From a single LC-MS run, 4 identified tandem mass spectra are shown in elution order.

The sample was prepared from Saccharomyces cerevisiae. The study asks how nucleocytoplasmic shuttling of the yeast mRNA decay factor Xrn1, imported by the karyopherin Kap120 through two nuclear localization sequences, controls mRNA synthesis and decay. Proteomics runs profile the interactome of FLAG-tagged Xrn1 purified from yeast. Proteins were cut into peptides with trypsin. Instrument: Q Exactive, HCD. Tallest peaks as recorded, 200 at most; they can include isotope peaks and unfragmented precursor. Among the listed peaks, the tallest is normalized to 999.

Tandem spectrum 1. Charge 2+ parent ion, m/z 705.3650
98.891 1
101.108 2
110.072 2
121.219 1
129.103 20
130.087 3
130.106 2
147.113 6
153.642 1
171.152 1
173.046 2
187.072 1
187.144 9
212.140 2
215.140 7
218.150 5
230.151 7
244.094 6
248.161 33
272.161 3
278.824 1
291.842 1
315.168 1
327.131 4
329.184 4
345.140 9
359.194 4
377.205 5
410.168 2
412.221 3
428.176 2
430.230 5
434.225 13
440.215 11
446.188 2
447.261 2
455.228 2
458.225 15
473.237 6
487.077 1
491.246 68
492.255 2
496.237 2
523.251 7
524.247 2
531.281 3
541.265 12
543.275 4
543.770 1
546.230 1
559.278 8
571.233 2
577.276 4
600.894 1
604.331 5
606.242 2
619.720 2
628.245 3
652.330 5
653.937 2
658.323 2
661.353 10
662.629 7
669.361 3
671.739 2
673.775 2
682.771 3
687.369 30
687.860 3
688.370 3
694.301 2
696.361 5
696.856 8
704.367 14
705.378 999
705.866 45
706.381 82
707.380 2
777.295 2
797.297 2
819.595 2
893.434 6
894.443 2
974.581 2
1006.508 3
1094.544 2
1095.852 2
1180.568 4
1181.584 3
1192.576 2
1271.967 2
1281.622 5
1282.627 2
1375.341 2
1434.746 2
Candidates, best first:
1. KTSSLGNTSSTQAK, probability 99%
Modifications: none
Intensity explained: 6%
Bond coverage: 7 of 13
Source protein: Eisosome protein SEG1 (SEG1, Q04279)
Matched peaks: 101.108 [a1+], 129.103 [y1-H2O+], 130.087 [y1-NH3+], 130.106 [y1-H2O+ iso1], 147.113 [y1+], 212.140 [b2-H2O+], 218.150 [y2+], 230.151 [b2+], 329.184 [y3-NH3+], 430.230 [y4-NH3+], 447.261 [y4+], 473.237 [b10-H2O++], 524.247 [b11-NH3++], 696.361 [parent-H2O++], 696.856 [parent-NH3++], 893.434 [y9+], 894.443 [y9+ iso1], 1006.508 [y10+], 1180.568 [y12+], 1192.576 [b12+], 1281.622 [y13+], 1282.627 [y13+ iso1]

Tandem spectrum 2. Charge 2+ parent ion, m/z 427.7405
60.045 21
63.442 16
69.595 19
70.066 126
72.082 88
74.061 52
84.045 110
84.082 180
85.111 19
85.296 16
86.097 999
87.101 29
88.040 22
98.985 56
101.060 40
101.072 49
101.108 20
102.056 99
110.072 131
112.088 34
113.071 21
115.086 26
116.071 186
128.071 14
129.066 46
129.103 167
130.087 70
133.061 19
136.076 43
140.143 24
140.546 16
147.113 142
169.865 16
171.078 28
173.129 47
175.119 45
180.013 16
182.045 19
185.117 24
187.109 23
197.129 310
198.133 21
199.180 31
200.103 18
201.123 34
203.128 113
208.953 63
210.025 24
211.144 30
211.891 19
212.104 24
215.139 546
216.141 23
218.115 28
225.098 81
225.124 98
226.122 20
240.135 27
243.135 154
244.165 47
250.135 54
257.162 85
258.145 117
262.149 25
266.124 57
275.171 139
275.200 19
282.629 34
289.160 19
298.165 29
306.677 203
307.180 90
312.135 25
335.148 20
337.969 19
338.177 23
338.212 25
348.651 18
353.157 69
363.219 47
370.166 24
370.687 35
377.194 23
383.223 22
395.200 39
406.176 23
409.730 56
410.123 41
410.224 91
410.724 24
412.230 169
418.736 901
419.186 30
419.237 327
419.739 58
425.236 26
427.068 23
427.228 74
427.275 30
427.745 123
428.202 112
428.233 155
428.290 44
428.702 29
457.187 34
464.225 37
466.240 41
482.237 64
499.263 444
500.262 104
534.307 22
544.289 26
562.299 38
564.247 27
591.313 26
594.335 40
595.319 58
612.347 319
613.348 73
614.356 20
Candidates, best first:
1. ELLSHQK, probability 99%
Modifications: none
Intensity explained: 68%
Bond coverage: 6 of 6
Source protein: rRNA-processing protein EBP2 (EBP2, P36049)
Matched peaks: 60.045 [imm(S)], 84.045 [imm(E-H2O)], 84.082 [imm(K-NH3)], 86.097 [imm(L/I)], 87.101 [imm(L/I) iso1], 101.072 [imm(Q)], 101.108 [imm(K)], 102.056 [a1+], 110.072 [imm(H)], 129.103 [y1-H2O+], 130.087 [y1-NH3+], 147.113 [y1+], 173.129 [int. LS-CO], 201.123 [int. LS], 215.139 [a2+], 216.141 [a2+ iso1], 225.098 [int. SH], 225.124 [b2-H2O+], 243.135 [b2+], 250.135 [y4++], 257.162 [y2-H2O+], 258.145 [y2-NH3+], 266.124 [int. HQ], 275.171 [y2+], 298.165 [y5-NH3++], 306.677 [y5++], 307.180 [y5++ iso1], 335.148 [int. SHQ-H2O], 353.157 [int. SHQ], 363.219 [y6++], 395.200 [y3-NH3+], 412.230 [y3+], 418.736 [parent-H2O++], 419.237 [parent-H2O++ iso1], 419.739 [parent-H2O++ iso2], 425.236 [b4-H2O+], 466.240 [int. LSHQ], 482.237 [y4-NH3+], 499.263 [y4+], 500.262 [y4+ iso1], 562.299 [b5-H2O+], 594.335 [y5-H2O+], 595.319 [y5-NH3+], 612.347 [y5+], 613.348 [y5+ iso1], 614.356 [y5+ iso2]

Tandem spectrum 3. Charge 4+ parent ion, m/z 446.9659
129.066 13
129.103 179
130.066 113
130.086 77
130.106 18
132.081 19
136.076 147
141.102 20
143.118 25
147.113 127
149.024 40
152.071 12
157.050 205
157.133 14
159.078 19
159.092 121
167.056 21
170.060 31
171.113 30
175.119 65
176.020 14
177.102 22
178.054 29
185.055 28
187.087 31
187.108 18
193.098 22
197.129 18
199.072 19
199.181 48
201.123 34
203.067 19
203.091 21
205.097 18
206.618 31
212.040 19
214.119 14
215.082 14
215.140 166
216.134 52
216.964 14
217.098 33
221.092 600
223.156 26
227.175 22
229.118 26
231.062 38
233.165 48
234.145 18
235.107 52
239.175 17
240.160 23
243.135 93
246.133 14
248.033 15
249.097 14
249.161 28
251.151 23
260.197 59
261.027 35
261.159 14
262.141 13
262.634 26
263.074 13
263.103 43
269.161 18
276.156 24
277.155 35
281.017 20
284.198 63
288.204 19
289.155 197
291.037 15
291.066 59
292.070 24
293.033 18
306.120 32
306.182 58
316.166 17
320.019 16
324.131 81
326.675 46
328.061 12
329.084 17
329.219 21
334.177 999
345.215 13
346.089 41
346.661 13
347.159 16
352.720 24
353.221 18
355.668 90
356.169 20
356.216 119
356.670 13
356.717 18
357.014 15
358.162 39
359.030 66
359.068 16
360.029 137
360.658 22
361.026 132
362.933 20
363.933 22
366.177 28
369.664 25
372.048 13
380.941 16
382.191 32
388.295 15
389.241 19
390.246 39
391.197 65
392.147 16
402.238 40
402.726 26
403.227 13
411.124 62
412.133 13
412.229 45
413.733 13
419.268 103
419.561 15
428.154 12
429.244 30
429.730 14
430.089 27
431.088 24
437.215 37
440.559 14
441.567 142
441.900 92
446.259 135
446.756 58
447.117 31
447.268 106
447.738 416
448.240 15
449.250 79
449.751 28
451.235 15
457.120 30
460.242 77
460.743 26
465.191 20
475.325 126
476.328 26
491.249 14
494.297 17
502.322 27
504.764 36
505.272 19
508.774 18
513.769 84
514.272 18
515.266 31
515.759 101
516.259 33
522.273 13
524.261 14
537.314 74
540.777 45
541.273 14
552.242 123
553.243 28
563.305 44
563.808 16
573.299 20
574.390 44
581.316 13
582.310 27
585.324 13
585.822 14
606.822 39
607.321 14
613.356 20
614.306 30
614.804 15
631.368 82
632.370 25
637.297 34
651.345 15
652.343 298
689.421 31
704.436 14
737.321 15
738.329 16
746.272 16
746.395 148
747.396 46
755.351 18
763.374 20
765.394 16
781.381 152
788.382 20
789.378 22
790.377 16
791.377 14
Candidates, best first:
1. GEHIDWQDDDVSKIK, probability 90%
Modifications: none
Intensity explained: 15%
Bond coverage: 12 of 14
Source protein: Enhancer of mRNA-decapping protein 3 (EDC3, P39998)
Matched peaks: 129.103 [y1-H2O+], 130.086 [y1-NH3+], 130.106 [y1-H2O+ iso1], 147.113 [y1+], 159.078 [a2+], 159.092 [imm(W)], 260.197 [y2+], 306.120 [b3-H2O+], 324.131 [b3+], 345.215 [y6++], 360.658 [b6-H2O++], 369.664 [b6++], 388.295 [y3+], 402.726 [y7++], 403.227 [y7++ iso1], 437.215 [b4+], 451.235 [y8-H2O++], 460.242 [y8++], 460.743 [y8++ iso1], 475.325 [y4+], 476.328 [y4+ iso1], 515.266 [y9-H2O++], 515.759 [y9-NH3++], 516.259 [y9-NH3++ iso1], 552.242 [b5+], 553.243 [b5+ iso1], 574.390 [y5+], 689.421 [y6+]

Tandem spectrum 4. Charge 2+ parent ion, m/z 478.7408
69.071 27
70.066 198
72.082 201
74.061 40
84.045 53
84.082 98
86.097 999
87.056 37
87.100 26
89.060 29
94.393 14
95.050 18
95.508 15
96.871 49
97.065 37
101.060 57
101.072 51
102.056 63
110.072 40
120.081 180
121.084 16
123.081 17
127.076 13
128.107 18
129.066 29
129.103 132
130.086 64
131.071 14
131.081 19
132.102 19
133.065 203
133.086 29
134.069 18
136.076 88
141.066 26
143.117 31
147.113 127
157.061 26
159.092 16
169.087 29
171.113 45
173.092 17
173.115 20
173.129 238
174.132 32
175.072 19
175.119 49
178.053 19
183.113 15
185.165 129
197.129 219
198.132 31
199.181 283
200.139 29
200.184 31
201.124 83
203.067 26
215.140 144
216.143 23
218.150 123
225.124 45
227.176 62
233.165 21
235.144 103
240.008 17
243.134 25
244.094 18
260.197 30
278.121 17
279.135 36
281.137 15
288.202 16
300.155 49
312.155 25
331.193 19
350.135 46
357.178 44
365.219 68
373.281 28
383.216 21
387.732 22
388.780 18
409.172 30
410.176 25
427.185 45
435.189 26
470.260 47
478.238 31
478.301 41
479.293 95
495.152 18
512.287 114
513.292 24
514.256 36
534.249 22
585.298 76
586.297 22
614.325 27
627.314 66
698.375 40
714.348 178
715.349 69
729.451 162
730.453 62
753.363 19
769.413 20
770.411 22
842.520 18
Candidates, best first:
1. ELSDFFAK, probability 99%
Modifications: none
Intensity explained: 42%
Bond coverage: 6 of 7
Source protein: Nucleolar pre-ribosomal-associated protein 2 (URB2, P47108)
Matched peaks: 84.045 [imm(E-H2O)], 84.082 [imm(K-NH3)], 86.097 [imm(L/I)], 87.100 [imm(L/I) iso1], 102.056 [a1+], 120.081 [imm(F)], 121.084 [imm(F) iso1], 129.103 [y1-H2O+], 130.086 [y1-NH3+], 147.113 [y1+], 200.139 [y2-H2O+], 201.124 [y2-NH3+], 215.140 [a2+], 216.143 [a2+ iso1], 218.150 [y2+], 225.124 [b2-H2O+], 243.134 [b2+], 312.155 [b3-H2O+], 350.135 [int. SDF], 365.219 [y3+], 427.185 [b4-H2O+], 512.287 [y4+], 513.292 [y4+ iso1], 627.314 [y5+], 714.348 [y6+], 715.349 [y6+ iso1]